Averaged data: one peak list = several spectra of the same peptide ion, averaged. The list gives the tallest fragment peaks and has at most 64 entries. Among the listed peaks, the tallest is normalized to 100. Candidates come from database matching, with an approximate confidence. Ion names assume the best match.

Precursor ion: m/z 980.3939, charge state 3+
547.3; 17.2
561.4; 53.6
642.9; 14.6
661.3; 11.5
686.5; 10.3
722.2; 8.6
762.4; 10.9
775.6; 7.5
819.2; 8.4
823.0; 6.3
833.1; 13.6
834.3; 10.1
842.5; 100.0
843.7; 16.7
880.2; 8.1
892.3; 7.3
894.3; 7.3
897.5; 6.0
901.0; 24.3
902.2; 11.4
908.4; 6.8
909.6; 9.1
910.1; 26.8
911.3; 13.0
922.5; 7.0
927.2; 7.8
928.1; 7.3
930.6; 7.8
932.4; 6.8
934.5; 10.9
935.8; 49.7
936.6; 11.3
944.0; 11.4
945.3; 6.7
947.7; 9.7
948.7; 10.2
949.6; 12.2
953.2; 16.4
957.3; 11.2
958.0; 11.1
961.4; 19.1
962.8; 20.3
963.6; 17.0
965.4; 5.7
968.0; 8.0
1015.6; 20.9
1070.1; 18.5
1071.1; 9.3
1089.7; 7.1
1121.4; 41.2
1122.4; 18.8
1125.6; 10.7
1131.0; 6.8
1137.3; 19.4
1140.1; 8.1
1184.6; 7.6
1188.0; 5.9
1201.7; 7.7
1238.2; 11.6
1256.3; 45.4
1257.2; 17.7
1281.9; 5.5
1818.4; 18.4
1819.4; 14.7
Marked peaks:
mz,ion
547.3,y4
661.3,y5
762.4,y6
1121.4,y9
561.4,y9^2
642.9,y10^2
686.5,y11^2
722.2,y12^2
842.5,y15^2
935.8,y16^2
1137.3,y19^2
1201.7,y20^2
910.1,b8
1070.1,b9
1256.3,b10
1818.4,b16
909.6,b16^2
1089.7,b19^2
1140.1,b20^2
1238.2,b10-18
775.6,b14-18^2
819.2,b15-18^2
1131.0,b20-18^2
1188.0,b21-18^2
1015.6,y17^2 or b18^2
1071.1,b9 M+1
1122.4,y9 M+1
1257.2,b10 M+1
1819.4,b16 M+1
Putative peptide: DGSDYEGWC(+57.02)WPGSASYPDFTNPQM(+15.99)R [confident, 99%]
Order not shown by the fragments: D1-Y5, G7-W8, P11-S13, P17-F19, P22-R25

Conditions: The sample material stems from Rattus norvegicus. The fragments were produced by CID. Fragment m/z values are accurate only to about 0.5.